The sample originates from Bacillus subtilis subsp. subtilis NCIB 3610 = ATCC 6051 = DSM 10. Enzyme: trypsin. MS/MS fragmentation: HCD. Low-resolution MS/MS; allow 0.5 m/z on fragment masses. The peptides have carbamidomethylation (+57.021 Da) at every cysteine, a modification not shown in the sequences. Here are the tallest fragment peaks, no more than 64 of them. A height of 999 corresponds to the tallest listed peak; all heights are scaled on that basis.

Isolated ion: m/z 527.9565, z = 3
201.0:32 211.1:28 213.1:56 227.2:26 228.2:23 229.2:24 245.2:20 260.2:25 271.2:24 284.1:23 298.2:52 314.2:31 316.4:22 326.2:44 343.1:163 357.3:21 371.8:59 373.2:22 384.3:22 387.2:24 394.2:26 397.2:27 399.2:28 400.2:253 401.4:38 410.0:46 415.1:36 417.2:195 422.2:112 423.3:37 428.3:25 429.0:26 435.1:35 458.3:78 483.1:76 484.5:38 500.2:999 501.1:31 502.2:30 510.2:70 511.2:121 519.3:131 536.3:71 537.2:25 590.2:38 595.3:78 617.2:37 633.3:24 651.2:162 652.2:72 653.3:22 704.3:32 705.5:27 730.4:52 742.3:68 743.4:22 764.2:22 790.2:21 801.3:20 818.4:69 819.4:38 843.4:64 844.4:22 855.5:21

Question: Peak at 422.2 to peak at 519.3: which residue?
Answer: Observed difference: 97.1. Matching residue: proline (P). Residue mass: 97.1.

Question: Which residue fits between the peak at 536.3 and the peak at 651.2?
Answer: A gap of 114.9 fits aspartate (D), residue mass 115.0.

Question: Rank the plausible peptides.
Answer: RPPAPANNIDTFIR
Confidence: 99%
Other possibilities: nothing close

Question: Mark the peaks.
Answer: 536.3 = y4 | 651.2 = y5 | 422.2 = b4 | 519.3 = b5 | 818.4 = b8 | 417.2 = y3-H2O | 423.3 = b4 M+1 | 537.2 = y4 M+1 | 652.2 = y5 M+1 | 819.4 = b8 M+1

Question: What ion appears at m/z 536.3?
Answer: The signal at m/z 536.3 corresponds to y4, namely the last 4 residues (TFIR), charge 1+.

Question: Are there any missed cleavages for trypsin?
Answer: None were missed.

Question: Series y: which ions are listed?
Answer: y4 and y5.